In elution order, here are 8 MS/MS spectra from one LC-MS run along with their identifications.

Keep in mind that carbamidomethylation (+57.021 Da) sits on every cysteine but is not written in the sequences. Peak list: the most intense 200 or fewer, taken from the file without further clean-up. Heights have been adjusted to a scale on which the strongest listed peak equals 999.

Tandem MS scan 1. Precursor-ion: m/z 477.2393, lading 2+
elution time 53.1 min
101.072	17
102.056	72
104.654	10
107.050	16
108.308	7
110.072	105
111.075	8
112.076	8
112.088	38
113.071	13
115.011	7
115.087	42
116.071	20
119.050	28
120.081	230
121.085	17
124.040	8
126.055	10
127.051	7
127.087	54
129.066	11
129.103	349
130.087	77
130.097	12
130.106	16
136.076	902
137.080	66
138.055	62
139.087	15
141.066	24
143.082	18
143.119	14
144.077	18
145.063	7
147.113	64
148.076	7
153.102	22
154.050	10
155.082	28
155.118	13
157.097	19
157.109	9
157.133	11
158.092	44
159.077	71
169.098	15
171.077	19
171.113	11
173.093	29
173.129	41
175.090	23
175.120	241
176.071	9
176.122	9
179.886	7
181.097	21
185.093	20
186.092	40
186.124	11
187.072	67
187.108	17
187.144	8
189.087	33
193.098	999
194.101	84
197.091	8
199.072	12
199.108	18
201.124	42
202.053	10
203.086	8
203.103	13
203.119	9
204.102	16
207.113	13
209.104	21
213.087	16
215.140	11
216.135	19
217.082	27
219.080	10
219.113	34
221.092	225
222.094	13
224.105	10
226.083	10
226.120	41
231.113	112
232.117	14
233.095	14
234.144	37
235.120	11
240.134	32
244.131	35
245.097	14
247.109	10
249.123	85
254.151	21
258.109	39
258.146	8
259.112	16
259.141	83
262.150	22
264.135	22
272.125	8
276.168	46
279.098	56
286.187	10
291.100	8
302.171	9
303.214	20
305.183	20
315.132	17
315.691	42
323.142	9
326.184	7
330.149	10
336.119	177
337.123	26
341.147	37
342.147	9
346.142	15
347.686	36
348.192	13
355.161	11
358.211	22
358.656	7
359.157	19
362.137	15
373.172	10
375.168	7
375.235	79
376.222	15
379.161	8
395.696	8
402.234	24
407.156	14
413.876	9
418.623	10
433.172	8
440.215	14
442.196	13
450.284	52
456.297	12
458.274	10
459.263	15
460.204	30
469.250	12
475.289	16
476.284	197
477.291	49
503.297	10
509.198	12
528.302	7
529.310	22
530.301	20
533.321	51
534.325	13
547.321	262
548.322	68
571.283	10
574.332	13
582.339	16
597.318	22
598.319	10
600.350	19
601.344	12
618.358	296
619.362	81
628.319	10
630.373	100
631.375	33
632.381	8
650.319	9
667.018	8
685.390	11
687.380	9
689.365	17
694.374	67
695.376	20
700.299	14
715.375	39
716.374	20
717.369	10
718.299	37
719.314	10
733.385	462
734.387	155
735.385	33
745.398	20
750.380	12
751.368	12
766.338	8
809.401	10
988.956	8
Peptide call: GYDAATVTR (99%)
Ion assignments:
imm. R-17 112.088
int. AA-28 115.087
imm. Y 136.076
imm. Y M+1 137.080
int. AA 143.082
int. AT-18 155.082
y(1)-18 157.109
y(1)-17 158.092
int. DA-28 159.077
int. AT 173.093
int. TV-28 173.129
y(1) 175.120
y(1) M+1 176.122
int. DA 187.072
a(2) 193.098
a(2) M+1 194.101
int. TV 201.124
b(2) 221.092
b(2) M+1 222.094
int. AAT-18 226.120
int. AAT 244.131
int. DAA 258.109
int. DAA M+1 259.112
y(2)-17 259.141
y(2) 276.168
int. YD 279.098
int. TVT 302.171
b(3) 336.119
b(3) M+1 337.123
y(3)-17 358.211
int. DAAT 359.157
y(3) 375.235
a(4) 379.161
b(4) 407.156
y(8)-17^2 440.215
y(4)-18 458.274
y(5)-18 529.310
y(5) 547.321
y(5) M+1 548.322
y(6)-18 600.350
y(6) 618.358
y(6) M+1 619.362
y(7)-18 715.375
y(7)-18 M+1 716.374
y(7) 733.385
y(7) M+1 734.387
y(7) M+2 735.385

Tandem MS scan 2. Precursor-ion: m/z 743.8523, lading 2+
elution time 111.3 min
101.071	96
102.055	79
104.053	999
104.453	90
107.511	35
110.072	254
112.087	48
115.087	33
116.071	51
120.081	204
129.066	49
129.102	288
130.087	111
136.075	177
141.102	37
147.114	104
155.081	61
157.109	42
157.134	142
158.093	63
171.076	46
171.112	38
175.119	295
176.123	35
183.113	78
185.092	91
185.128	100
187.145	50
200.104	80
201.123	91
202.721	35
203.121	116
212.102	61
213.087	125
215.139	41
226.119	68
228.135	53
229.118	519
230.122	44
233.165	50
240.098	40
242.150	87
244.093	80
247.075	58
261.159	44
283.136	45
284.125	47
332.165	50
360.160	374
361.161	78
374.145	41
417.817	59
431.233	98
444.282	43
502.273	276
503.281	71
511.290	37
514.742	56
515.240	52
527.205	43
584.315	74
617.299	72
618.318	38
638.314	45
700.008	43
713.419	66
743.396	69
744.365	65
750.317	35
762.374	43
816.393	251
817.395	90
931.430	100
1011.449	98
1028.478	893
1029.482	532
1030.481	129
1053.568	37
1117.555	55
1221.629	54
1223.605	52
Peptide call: LDMVPDAQDAQQR (99%)
Ion assignments:
imm. Q 101.071
imm. M 104.053
imm. R-17 112.087
y(1)-18 157.109
y(1)-17 158.093
y(1) 175.119
y(1) M+1 176.123
int. PD-28 185.092
int. AQ 200.104
a(2) 201.123
int. PD 213.087
b(2) 229.118
b(2) M+1 230.122
int. QD 244.093
int. DM 247.075
int. PDA 284.125
a(3) 332.165
b(3) 360.160
b(3) M+1 361.161
y(3) 431.233
y(4) 502.273
y(4) M+1 503.281
y(9)^2 514.742
y(9)^2 M+1 515.240
y(5) 617.299
y(7) 816.393
y(7) M+1 817.395
y(8) 931.430
y(9)-17 1011.449
y(9) 1028.478
y(9) M+1 1029.482
y(9) M+2 1030.481

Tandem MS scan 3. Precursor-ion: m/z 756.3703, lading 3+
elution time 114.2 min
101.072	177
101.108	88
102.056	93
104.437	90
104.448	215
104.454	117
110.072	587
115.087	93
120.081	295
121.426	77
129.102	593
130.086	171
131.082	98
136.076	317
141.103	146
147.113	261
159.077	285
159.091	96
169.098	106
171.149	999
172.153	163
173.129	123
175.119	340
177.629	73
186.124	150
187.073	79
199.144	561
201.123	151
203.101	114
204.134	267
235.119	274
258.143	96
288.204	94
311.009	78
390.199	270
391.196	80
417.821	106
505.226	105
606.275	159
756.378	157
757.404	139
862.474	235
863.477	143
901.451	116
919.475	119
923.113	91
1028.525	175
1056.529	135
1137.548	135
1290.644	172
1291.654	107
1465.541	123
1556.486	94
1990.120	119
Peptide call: VVTGTGEFADPHHLTVTDGEGK (90%)
Ion assignments:
imm. K 101.108
imm. E 102.056
imm. H 110.072
imm. F 120.081
y(1)-18 129.102
y(1)-17 130.086
int. TG-28 131.082
y(1) 147.113
int. TG 159.077
a(2) 171.149
a(2) M+1 172.153
int. VT-28 173.129
y(2)-18 186.124
int. GE 187.073
b(2) 199.144
int. VT 201.123
y(2) 204.134
int. PH 235.119
y(4) 390.199
y(5) 505.226
y(6) 606.275
y(9) 919.475
y(10) 1056.529
y(12) 1290.644
y(12) M+1 1291.654

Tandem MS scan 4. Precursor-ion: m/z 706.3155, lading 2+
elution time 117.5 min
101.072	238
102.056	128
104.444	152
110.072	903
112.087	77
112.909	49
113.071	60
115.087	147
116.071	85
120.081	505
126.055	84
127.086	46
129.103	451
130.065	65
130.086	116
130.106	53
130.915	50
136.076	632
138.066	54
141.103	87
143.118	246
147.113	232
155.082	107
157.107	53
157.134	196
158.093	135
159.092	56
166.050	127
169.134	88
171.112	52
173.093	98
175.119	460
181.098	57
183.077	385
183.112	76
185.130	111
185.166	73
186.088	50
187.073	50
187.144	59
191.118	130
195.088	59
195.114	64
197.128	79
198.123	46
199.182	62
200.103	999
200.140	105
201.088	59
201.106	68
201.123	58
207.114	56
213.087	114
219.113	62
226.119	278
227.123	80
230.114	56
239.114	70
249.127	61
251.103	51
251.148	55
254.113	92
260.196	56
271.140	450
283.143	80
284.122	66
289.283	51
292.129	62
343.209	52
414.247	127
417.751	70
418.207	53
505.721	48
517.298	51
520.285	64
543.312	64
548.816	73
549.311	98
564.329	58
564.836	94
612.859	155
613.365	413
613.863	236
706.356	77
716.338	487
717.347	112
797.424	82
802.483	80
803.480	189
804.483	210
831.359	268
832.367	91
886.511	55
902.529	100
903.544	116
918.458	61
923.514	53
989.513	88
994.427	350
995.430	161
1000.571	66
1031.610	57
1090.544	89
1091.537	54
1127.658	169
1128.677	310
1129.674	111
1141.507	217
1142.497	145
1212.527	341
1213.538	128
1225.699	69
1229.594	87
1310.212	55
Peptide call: AQAFYDSYQYR (99%)
Ion assignments:
imm. Q 101.072
imm. R-17 112.087
imm. F 120.081
imm. Y 136.076
y(1)-18 157.107
y(1)-17 158.093
y(1) 175.119
b(2)-17 183.077
b(2) 200.103
b(2) M+1 201.106
b(3)-17 254.113
b(3) 271.140
b(4) 418.207
y(5) 716.338
y(5) M+1 717.347
y(6) 831.359
y(6) M+1 832.367
y(7) 994.427
y(7) M+1 995.430
y(9) 1212.527
y(9) M+1 1213.538

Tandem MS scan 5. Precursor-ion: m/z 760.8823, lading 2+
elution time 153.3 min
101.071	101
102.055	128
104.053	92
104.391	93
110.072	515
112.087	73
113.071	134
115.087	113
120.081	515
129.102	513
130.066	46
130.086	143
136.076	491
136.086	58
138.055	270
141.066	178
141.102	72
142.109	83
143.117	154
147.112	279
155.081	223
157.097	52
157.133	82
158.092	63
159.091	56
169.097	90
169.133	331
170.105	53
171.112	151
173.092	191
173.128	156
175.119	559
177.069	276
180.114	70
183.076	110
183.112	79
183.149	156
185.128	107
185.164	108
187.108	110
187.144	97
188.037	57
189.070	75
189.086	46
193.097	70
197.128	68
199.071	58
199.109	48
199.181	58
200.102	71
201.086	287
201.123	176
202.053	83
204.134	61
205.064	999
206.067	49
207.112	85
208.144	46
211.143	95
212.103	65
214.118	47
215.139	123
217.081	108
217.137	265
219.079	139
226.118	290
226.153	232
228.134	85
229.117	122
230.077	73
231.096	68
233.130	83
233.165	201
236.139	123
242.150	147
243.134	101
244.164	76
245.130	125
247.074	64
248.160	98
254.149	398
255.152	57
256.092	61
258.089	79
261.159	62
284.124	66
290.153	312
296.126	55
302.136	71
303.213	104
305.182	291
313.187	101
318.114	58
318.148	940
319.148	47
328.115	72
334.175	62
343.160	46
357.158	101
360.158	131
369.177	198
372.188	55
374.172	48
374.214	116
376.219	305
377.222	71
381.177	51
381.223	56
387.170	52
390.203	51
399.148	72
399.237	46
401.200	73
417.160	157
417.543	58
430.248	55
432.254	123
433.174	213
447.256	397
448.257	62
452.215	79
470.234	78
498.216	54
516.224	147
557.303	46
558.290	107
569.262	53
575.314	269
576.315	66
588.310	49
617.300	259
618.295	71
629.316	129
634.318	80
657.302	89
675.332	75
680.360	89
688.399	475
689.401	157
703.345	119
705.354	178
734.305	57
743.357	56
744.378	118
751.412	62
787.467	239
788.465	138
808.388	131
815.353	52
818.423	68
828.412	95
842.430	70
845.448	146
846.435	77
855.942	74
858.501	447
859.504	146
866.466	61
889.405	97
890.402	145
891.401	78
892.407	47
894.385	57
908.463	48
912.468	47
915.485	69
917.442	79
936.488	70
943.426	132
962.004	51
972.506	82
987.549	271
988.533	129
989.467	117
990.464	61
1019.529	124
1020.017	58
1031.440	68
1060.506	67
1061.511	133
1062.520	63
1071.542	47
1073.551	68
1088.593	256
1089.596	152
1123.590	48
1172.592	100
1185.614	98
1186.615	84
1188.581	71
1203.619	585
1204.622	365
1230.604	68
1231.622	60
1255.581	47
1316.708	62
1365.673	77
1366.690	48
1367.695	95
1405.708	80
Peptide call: M[+15.9949]GIDTEAVLQAAGTK (99%)
Ion assignments:
imm. Q 101.071
imm. E 102.055
imm. M 104.053
y(1)-18 129.102
y(1)-17 130.086
b(2)-64 141.066
y(1) 147.112
a(2) 177.069
int. AAG 200.102
b(2) 205.064
b(2) M+1 206.067
y(2) 248.160
b(3)-64 254.149
b(3)-64 M+1 255.152
int. TEA-18 284.124
a(3) 290.153
int. TEA 302.136
y(3) 305.182
int. LQA 313.187
b(3) 318.148
b(4)-64 369.177
y(4) 376.219
y(4) M+1 377.222
int. TEAV 401.200
int. DTEA 417.160
b(4) 433.174
y(5) 447.256
y(5) M+1 448.257
y(6)-18 557.303
y(6)-17 558.290
y(6) 575.314
y(6) M+1 576.315
y(7) 688.399
y(7) M+1 689.401
b(7) 734.305
y(8) 787.467
y(8) M+1 788.465
b(8)-18 815.353
y(9) 858.501
y(9) M+1 859.504
y(10) 987.549
y(11) 1088.593
y(11) M+1 1089.596
y(12)-18 1185.614
y(12)-18 M+1 1186.615
y(12) 1203.619
y(12) M+1 1204.622
y(13) 1316.708
Probable co-eluting peptide: IMDVLGRPIDEAGPIASDEKR [z=3] - y(1) 175.119, b(2) 245.130, y(2) 303.213, b(3) 360.158, y(3) 432.254, y(5) 634.318, y(6) 705.354, y(8) 915.485, y(9) 972.506, y(11) 1172.592, b(13) 1367.695

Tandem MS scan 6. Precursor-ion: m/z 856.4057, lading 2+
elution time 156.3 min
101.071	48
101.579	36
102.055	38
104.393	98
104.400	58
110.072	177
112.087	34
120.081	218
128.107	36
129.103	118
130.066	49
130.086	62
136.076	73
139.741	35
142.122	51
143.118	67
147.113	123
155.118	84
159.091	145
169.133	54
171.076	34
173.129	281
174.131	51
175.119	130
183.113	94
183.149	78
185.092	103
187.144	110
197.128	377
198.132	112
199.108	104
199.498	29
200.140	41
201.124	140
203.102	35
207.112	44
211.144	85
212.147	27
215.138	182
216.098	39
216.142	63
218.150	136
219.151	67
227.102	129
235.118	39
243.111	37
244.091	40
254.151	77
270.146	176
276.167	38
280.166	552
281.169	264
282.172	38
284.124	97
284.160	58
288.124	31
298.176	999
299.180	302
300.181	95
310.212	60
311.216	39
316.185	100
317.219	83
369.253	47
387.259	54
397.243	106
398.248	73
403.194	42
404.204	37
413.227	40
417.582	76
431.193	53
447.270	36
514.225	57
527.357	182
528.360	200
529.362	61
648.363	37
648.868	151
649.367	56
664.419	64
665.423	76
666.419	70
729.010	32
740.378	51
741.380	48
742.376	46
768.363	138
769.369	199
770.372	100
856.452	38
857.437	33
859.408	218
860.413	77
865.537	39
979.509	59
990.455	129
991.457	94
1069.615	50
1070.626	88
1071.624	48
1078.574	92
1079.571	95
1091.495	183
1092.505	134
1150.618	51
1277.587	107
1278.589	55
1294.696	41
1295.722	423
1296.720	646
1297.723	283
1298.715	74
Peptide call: VTSFWTMGFNQHTR (99%)
Ion assignments:
imm. Q 101.071
imm. H 110.072
imm. R-17 112.087
imm. F 120.081
imm. W 159.091
a(2) 173.129
a(2) M+1 174.131
y(1) 175.119
b(2)-18 183.113
b(2) 201.124
b(3)-18 270.146
y(2) 276.167
y(3) 413.227
y(8) 990.455
y(8) M+1 991.457
y(10) 1277.587
y(10) M+1 1278.589
Probable co-eluting peptide: ITTVPEGFTVHPLVAK [z=2] - y(1) 147.113, b(2) 215.138, y(2) 218.150, b(3) 316.185, y(3) 317.219, y(5) 527.357, y(6) 664.419

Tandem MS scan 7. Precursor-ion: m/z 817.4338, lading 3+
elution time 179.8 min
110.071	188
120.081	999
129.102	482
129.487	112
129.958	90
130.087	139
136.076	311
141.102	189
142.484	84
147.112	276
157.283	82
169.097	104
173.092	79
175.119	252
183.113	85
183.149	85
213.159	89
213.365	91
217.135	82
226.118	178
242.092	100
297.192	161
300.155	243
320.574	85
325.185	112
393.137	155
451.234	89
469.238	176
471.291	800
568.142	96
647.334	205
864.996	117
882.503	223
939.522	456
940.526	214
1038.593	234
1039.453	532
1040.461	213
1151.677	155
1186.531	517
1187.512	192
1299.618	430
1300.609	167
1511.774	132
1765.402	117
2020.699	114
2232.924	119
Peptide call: RYPVMYNDFILVGPAKDPAGVK (90%)
Ion assignments:
imm. F 120.081
y(1)-18 129.102
y(1)-17 130.087
imm. Y 136.076
int. PA-28 141.102
y(1) 147.112
int. PA 169.097
int. LV 213.159
int. GPA 226.118
int. PAK 297.192
int. VGPA 325.185
int. YND 393.137
y(5) 471.291
b(5) 647.334
y(9) 882.503
y(10) 939.522
y(10) M+1 940.526
y(11) 1038.593
b(8) 1039.453
b(8) M+1 1040.461
y(12) 1151.677
b(9) 1186.531
b(10) 1299.618
b(12) 1511.774

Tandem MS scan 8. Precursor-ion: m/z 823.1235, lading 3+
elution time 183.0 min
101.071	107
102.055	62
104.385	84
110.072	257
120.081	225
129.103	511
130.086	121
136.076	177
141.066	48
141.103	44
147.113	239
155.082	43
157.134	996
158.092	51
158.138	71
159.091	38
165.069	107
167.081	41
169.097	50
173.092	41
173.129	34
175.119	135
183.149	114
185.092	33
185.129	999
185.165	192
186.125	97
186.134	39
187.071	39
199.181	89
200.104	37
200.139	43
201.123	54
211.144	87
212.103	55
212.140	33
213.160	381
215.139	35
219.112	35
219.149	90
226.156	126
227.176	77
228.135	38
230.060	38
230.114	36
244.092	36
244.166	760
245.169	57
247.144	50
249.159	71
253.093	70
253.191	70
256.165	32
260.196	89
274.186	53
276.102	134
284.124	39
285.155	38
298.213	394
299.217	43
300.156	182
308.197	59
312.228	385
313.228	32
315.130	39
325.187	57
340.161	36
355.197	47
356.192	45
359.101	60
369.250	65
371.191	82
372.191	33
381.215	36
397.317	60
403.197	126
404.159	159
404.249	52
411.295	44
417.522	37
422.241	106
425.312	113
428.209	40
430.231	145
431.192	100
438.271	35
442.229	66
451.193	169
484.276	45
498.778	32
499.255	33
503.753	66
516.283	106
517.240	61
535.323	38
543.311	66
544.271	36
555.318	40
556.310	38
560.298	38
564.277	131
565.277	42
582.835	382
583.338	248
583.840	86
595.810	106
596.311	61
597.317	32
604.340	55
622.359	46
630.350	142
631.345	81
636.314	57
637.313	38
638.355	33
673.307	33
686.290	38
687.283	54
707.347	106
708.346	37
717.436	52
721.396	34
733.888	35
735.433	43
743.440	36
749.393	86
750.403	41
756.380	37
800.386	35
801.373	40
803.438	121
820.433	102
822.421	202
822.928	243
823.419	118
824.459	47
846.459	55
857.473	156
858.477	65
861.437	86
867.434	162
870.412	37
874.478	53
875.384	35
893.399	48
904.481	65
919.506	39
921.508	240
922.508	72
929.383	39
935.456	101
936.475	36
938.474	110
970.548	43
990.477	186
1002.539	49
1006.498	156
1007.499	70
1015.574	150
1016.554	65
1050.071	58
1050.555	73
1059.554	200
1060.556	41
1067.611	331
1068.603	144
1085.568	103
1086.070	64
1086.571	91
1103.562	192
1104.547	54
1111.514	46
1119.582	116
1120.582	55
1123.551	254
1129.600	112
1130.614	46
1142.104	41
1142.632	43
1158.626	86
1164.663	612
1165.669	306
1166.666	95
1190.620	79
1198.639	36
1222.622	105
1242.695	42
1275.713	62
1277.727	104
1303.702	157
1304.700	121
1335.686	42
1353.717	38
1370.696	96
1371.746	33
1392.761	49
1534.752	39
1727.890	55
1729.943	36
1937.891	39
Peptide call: ALLADAGKPTHDLPPINLSIGEPK (99%)
Ion assignments:
imm. E 102.055
imm. H 110.072
y(1)-18 129.103
y(1)-17 130.086
y(1) 147.113
a(2) 157.134
a(2) M+1 158.138
int. LS-28 173.129
int. LP-28 183.149
b(2) 185.129
int. GK 186.125
b(2) M+1 186.134
int. AD 187.071
int. LL-28 199.181
int. IN-28 200.139
int. LS 201.123
int. LP 211.144
y(2)-18 226.156
int. LL 227.176
int. IN 228.135
int. DAG 244.092
y(2) 244.166
y(2) M+1 245.169
int. HD 253.093
int. GEP 284.124
b(3) 298.213
b(3) M+1 299.217
int. LAD 300.156
int. LPP 308.197
int. ADAG 315.130
int. PIN 325.187
y(3)-18 355.197
b(4) 369.250
int. LADA 371.191
int. DAGK 372.191
int. PPIN 422.241
y(4) 430.231
int. PINL 438.271
int. PTHD 451.193
b(5) 484.276
int. PPINL 535.323
y(5) 543.311
b(6) 555.318
int. PTHDL 564.277
int. PTHDL M+1 565.277
y(11)^2 582.835
y(11)^2 M+1 583.338
y(11)^2 M+2 583.840
b(12)^2 595.810
b(12)^2 M+1 596.311
int. PPINLS 622.359
y(6) 630.350
y(8) 857.473
y(8) M+1 858.477
b(18)^2 919.506
b(10)-17 921.508
b(10)-17 M+1 922.508
y(9) 970.548
y(10) 1067.611
y(11) 1164.663
y(11) M+1 1165.669
y(11) M+2 1166.666
b(12) 1190.620
a(13) 1275.713
b(13) 1303.702
b(13) M+1 1304.700
Probable co-eluting peptide: LVVIVGQAPIM[+15.9949]TAYR [z=2] - y(1) 175.119, b(2) 213.160, b(3) 312.228, b(4) 425.312, y(7) 867.434, y(8) 938.474, y(10) 1123.551, y(11) 1222.622

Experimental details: Species sampled: Bordetella bronchiseptica. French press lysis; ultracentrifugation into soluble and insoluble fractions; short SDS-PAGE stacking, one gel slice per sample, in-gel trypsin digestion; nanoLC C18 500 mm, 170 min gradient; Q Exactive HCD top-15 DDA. Conditions of this sample: material: cells; medium: Stainer-Scholte medium. Digested with trypsin. Instrument used: Q Exactive.